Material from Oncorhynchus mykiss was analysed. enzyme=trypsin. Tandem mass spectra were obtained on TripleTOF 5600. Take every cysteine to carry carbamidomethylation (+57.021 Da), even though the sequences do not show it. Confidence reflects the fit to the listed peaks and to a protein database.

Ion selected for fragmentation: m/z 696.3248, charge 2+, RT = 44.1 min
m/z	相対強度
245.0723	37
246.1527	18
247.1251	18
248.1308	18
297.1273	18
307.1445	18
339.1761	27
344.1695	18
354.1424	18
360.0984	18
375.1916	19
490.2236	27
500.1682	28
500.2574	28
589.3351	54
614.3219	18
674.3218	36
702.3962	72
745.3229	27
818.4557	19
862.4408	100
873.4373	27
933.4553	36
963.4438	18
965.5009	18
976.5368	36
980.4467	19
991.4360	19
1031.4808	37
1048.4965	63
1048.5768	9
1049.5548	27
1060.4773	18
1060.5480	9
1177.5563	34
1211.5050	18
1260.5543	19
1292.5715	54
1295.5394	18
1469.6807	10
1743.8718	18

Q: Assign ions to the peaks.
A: 375.1916 -> y3 | 589.3351 -> y5 | 862.4408 -> y7 | 1031.4808 -> y9-NH3 | 1048.4965 -> y9 | 1177.5563 -> y10 | 1292.5715 -> y11

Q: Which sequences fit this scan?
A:
1. VDEDACLTLAER 99%